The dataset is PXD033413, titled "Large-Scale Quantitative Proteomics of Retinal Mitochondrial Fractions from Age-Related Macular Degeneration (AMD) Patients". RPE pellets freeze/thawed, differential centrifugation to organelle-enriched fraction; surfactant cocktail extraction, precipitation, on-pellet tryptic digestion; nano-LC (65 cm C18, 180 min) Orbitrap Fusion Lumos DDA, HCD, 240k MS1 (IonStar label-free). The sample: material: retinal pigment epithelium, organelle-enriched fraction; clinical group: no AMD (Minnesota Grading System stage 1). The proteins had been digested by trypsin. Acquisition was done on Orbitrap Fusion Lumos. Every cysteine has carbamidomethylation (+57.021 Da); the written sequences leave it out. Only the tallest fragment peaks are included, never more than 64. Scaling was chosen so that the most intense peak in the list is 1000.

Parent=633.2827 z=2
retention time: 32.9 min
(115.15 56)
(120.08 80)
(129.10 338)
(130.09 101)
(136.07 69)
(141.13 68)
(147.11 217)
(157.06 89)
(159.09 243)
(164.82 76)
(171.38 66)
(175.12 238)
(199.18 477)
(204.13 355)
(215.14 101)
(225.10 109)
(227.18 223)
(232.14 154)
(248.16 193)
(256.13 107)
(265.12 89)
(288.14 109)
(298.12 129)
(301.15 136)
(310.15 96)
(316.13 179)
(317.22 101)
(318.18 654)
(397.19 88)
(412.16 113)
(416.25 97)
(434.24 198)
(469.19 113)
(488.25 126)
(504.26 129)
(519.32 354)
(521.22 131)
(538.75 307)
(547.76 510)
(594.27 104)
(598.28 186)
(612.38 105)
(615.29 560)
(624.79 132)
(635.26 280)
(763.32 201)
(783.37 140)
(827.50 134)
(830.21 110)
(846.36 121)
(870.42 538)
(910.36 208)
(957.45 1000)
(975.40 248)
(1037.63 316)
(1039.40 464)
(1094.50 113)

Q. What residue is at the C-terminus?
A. Residue: arginine (R).

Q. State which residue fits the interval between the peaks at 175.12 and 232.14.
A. The distance between the peaks is 57.02, which fits the residue mass of glycine (G), 57.02.

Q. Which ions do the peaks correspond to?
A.
  175.12 y1+
  232.14 y2+
  521.22 y4+
  635.26 y5+
  763.32 y6+
  910.36 y7+
  1039.40 y8+
  227.18 b2+
  846.36 y7-CH4SO+
  975.40 y8-CH4SO+
  199.18 a2+

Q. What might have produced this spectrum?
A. ILEM(ox)QNCEGR (almost certain, 99%)

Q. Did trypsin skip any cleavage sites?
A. There are none.